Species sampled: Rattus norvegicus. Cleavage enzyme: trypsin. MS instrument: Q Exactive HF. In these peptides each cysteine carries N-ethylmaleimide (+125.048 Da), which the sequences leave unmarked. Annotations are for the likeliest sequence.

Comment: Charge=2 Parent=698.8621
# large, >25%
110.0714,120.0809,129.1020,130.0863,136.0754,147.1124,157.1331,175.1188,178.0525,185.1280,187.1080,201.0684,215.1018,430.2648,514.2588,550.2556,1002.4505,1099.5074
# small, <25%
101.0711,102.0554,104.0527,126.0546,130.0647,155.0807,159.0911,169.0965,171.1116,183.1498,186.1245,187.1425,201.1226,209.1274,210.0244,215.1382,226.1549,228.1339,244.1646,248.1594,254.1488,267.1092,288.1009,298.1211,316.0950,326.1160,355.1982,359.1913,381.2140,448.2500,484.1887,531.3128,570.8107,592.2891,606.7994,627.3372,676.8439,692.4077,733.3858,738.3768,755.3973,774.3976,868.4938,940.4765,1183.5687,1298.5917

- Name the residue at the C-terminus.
  K, lysine.

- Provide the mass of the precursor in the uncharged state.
  1395.710 Da; that is (m/z − 1.00728) times 2.

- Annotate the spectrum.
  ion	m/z
y1	147.1124
y4	430.2648
y5	531.3128
y7	774.3976
y8	1002.4505
y9	1099.5074
y9^2	550.2556
y10^2	606.7994
b2	185.1280
y1-H2O	129.1020
y1-NH3	130.0863
a2	157.1331
imm Q	101.0711

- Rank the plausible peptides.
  {"AILPCQDTPSVK": "99%"}

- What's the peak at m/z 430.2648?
  m/z 430.2648 is identified as y4, representing the last 4 residues (PSVK), charge 1+.

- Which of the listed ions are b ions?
  b2.

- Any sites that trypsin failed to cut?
  No missed sites.